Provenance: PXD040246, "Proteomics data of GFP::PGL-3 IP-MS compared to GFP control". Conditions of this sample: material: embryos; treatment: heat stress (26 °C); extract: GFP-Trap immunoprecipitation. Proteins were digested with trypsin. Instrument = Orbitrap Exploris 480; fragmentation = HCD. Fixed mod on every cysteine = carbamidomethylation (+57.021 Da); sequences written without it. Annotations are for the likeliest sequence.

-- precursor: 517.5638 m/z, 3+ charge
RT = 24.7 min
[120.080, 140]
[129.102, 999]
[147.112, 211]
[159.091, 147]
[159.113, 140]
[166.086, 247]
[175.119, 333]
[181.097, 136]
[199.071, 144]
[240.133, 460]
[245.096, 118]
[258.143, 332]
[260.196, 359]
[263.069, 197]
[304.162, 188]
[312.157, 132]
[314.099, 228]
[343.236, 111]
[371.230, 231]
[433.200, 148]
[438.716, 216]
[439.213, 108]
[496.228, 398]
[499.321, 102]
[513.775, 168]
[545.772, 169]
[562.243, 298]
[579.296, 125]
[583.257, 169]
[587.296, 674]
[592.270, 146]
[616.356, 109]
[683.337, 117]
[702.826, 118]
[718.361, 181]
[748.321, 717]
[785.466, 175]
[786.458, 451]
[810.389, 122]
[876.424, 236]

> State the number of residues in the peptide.
The peptide is 12 residues long.

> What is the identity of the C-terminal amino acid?
R (arginine).

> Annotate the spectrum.
175.12 -> y1, 304.16 -> y2, 433.20 -> y3, 562.24 -> y4, 748.32 -> y5, 876.42 -> y6, 438.72 -> y6(2+), 587.30 -> y9(2+), 263.07 -> b2, 199.07 -> b2-CH4SO, 314.10 -> b3-CH4SO, 496.23 -> parent-CH4SO(3+), 159.09 -> immonium W

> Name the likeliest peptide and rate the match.
1. M(+15.99)DDPTVKWEEER (0.99)

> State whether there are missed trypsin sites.
It contains 1, located after K7.